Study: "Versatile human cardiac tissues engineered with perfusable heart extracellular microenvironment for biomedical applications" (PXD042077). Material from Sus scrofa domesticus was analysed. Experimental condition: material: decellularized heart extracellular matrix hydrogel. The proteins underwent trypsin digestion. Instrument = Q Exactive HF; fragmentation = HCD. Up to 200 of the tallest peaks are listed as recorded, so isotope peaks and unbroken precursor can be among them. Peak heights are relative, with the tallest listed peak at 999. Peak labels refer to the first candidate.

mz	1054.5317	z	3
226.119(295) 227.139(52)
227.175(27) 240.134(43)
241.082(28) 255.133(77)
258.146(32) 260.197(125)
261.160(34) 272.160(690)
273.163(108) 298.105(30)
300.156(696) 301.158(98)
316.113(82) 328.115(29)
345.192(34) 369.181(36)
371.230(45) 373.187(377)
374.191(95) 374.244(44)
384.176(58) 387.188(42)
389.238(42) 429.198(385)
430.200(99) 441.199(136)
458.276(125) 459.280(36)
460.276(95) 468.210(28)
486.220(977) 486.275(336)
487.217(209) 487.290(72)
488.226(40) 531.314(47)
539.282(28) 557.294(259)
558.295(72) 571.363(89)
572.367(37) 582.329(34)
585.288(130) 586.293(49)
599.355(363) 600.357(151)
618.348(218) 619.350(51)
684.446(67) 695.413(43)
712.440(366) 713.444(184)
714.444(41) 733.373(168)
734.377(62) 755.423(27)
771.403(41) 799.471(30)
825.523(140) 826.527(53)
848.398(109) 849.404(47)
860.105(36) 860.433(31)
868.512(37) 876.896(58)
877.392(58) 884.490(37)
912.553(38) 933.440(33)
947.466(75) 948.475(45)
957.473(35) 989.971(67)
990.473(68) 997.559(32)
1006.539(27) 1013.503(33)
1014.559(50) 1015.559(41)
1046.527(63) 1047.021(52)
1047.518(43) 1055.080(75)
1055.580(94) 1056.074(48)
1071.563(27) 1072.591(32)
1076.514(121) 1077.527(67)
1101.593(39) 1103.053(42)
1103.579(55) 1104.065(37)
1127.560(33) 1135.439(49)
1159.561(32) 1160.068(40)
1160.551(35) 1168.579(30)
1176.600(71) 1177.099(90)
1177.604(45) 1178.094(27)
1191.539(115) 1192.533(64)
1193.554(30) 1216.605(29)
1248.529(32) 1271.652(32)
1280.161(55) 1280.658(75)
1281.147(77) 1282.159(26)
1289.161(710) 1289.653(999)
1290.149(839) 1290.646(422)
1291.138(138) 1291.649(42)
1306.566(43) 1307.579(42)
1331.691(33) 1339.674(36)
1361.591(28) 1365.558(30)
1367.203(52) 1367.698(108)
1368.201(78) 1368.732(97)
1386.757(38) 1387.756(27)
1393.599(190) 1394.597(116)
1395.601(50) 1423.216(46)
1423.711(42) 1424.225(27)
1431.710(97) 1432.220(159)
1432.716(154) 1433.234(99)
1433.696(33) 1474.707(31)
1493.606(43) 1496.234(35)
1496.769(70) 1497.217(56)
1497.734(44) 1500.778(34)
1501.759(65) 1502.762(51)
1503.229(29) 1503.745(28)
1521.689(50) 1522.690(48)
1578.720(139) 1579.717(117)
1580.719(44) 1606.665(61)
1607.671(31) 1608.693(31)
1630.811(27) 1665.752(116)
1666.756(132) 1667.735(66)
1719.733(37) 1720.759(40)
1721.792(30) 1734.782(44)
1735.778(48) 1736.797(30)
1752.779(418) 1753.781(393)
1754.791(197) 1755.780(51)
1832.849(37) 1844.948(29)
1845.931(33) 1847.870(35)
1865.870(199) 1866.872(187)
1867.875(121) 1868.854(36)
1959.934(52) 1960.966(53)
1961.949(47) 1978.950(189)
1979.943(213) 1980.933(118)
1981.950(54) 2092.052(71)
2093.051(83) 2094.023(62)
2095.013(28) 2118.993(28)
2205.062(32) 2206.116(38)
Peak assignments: 260.197 is y2 +LK; 389.238 is y3 +E; 460.276 is y4 +A; 531.314 is y5 +A; 618.348 is y6 +S; 733.373 is y7 +D; 848.398 is y8 +D; 947.466 is y9 +V; 1076.514 is y10 +E; 1191.539 is y11 +D; 1306.566 is y12 +D; 1393.599 is y13 +S; 1521.689 is y14 +K; 1578.720 is y15 +G; 1665.752 is y16 +S; 1752.779 is y17 +S; 876.896 is y17 2+; 1865.870 is y18 +I; 933.440 is y18 2+; 1978.950 is y19 +L; 989.971 is y19 2+; 2092.052 is y20 +I; 1046.527 is y20 2+; 1103.053 is y21 2+ +L; 1176.600 is y22 2+ +F; 1289.161 is y24 2+ +PQ; 1367.203 is y26 2+ +GV; 1431.710 is y27 2+ +E; 1496.234 is y28 2+ +E; 300.156 is b2 +(+57.02)-IE; 429.198 is b3 +E; 486.220 is b4 +G; 585.288 is b5 +V; 957.473 is b8 +PQF; 371.230 is y3-H2O; 1734.782 is y17-H2O; 1847.870 is y18-H2O; 1960.966 is y19-H2O; 1280.161 is y24-H2O 2+; 1423.216 is y27-NH3 2+; 468.210 is b4-H2O; 272.160 is a2; 557.294 is a5; 226.119 is int. PQ; 227.175 is int. LI; 261.160 is int. FL; 298.105 is int. EEG-H2O; 316.113 is int. EEG; 373.187 is int. PQF; 374.244 is int. FLI; 486.275 is int. PQFL; 599.355 is int. PQFLI; 712.440 is int. PQFLIL; 273.163 is a2 isotope; 301.158 is b2 isotope; 374.191 is int. PQF isotope; 430.200 is b3 isotope; 558.295 is a5 isotope; 586.293 is b5 isotope; 600.357 is int. PQFLI isotope; 619.350 is y6 isotope; 713.444 is int. PQFLIL isotope; 714.444 is int. PQFLIL 2nd isotope; 734.377 is y7 isotope; 849.404 is y8 isotope; 877.392 is y17 2+ isotope; 948.475 is y9 isotope; 990.473 is y19 2+ isotope; 1047.021 is y20 2+ isotope; 1047.518 is y20 2+ 2nd isotope; 1077.527 is y10 isotope; 1177.099 is y22 2+ isotope; 1177.604 is y22 2+ 2nd isotope; 1192.533 is y11 isotope; 1280.658 is y24-H2O 2+ isotope; 1289.653 is y24 2+ isotope; 1290.149 is y24 2+ 2nd isotope; 1290.646 is y24 2+ 3rd isotope; 1307.579 is y12 isotope; 1367.698 is y26 2+ isotope; 1368.201 is y26 2+ 2nd isotope; 1394.597 is y13 isotope; 1395.601 is y13 2nd isotope; 1423.711 is y27-NH3 2+ isotope; 1432.220 is y27 2+ isotope; 1432.716 is y27 2+ 2nd isotope; 1522.690 is y14 isotope; 1579.717 is y15 isotope; 1580.719 is y15 2nd isotope; 1666.756 is y16 isotope; 1735.778 is y17-H2O isotope; 1753.781 is y17 isotope; 1754.791 is y17 2nd isotope; 1755.780 is y17 3rd isotope; 1866.872 is y18 isotope; 1867.875 is y18 2nd isotope; 1979.943 is y19 isotope; 1980.933 is y19 2nd isotope; 1981.950 is y19 3rd isotope; 2093.051 is y20 isotope
Candidate: (+57.02)-IEEGVPQFLILISSGKSDDEVDDSAAELK, strong, 85%
Chemical formula: C137H221N33O52; Monoisotopic mass: 3160.5663 Da; Precursor error: +2.2 ppm; Backbone bonds with an ion: 26 of 28; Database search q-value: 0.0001; Measured neutral mass: 3160.573 Da; Residues the ladder does not order: P6-Q7, L28-K29